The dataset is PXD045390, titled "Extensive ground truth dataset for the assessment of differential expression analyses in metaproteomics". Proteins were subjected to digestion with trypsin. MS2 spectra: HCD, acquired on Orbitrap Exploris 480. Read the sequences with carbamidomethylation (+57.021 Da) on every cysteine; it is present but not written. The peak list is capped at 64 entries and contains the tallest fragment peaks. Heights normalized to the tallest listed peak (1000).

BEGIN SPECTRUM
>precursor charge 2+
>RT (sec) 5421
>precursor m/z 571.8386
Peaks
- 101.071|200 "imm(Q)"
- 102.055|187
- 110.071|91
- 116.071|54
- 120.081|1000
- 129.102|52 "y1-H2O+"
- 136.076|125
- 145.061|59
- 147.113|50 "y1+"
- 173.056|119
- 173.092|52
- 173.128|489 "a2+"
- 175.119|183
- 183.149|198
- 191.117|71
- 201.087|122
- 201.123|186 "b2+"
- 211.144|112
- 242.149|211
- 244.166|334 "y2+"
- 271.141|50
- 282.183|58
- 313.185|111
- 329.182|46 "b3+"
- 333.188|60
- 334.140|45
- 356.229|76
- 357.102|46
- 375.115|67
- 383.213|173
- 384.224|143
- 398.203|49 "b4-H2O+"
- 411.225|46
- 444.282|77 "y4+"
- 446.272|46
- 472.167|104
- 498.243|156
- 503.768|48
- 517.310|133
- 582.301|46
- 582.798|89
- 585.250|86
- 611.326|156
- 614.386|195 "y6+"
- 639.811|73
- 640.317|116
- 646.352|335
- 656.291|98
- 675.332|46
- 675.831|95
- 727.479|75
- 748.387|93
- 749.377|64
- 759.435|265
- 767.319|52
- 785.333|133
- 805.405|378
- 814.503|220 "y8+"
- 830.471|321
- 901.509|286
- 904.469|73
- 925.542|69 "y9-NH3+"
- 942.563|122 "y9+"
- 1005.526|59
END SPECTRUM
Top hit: SLQSLGLSIPK
Confidence in the match: 90%
PTMs: none
Monoisotopic mass: 1141.6707 Da
Error: -7.0 ppm
Intensity explained: 23%
Bond coverage: 6 of 10
Observed mass: 1141.663 Da
Order not fixed by the main ion series: S1-L2, S4-L5, G6-L7, S8-I9
Probable co-eluting peptide: DGSDPIAEFADGTTVGHIDAHR/4 at m/z 571.02, with b2+ = 173.056; y1+ = 175.119; b4+ = 375.115; y3+ = 383.213; b5+ = 472.167; y4+ = 498.243; b6+ = 585.250; y5+ = 611.326; b7+ = 656.291; y6+ = 748.387; b8+ = 785.333; y7+ = 805.405; y8+ = 904.469; y9+ = 1005.526